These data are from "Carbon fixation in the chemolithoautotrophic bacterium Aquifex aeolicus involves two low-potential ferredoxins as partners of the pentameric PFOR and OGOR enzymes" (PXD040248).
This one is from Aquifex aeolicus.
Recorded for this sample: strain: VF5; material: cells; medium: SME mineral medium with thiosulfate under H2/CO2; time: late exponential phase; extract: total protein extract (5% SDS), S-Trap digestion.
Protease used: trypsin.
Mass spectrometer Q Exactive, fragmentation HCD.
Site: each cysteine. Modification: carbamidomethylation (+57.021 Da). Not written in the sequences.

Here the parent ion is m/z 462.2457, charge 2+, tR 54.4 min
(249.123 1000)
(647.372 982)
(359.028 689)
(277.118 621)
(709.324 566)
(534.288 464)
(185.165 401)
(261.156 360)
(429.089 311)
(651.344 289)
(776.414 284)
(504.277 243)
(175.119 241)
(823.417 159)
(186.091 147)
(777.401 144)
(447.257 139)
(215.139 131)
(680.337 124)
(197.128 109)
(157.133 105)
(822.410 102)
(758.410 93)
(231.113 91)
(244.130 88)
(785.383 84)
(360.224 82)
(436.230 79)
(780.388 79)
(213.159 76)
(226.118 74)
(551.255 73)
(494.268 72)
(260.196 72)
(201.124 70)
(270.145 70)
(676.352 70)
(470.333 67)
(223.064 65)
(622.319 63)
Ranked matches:
- FELSSVNK: almost certain
Modified residues: none | Mass error: +0.9 ppm | Matched intensity: 47% | Protein's organism: Aquifex aeolicus | Measured neutral mass: 922.477 Da
Explained peaks:
201.124,int(LS)
244.130,y2-NH3
249.123,a2
261.156,y2
277.118,b2
360.224,y3
447.257,y4
534.288,y5
647.372,y6
758.410,y7-H2O
776.414,y7